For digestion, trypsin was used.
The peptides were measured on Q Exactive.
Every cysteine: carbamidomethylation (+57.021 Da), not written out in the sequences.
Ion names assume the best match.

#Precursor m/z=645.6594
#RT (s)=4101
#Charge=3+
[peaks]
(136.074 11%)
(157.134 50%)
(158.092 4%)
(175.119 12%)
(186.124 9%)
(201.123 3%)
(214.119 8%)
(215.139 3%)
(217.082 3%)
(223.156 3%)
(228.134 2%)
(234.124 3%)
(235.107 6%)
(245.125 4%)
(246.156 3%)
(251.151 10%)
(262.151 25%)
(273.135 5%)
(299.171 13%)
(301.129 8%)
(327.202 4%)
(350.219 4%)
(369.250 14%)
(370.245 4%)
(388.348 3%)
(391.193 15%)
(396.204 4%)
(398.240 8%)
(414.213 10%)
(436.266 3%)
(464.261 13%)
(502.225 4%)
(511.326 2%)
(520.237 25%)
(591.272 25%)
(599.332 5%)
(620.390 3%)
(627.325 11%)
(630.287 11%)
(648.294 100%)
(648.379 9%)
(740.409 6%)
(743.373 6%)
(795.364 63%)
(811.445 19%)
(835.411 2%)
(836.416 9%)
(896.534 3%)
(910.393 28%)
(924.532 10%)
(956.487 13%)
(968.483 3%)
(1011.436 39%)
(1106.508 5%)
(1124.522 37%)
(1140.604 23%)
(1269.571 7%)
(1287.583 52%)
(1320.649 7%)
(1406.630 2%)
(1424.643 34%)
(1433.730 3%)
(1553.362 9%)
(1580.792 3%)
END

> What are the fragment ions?
136.074	immonium Y
157.134	a(2)
158.092	y(1)-NH3
175.119	y(1)
186.124	internal NV-CO
214.119	internal NV
215.139	internal LT
217.082	internal TD
223.156	internal LH-CO
228.134	internal IN
245.125	y(2)-NH3
251.151	internal LH
262.151	y(2)
273.135	internal HY-CO
299.171	b(3)
301.129	internal HY
327.202	internal INV
350.219	internal VLH
370.245	a(4)
391.193	y(3)
398.240	b(4)
414.213	internal LHY
464.261	internal NVLH
502.225	y(4)-H2O
511.326	b(5)
520.237	y(4)
591.272	y(5)
620.390	a(6)
630.287	y(6)-H2O
648.294	y(6)
648.379	b(6)
795.364	y(7)
811.445	b(7)
896.534	a(8)
910.393	y(8)
924.532	b(8)
1011.436	y(9)
1106.508	y(10)-H2O
1124.522	y(10)
1140.604	b(10)
1269.571	y(11)-H2O
1287.583	y(11)
1406.630	y(12)-H2O
1424.643	y(12)

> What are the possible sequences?
AINVLHYLTDFGAEESR
Chance of being right: 99%

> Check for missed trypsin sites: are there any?
None.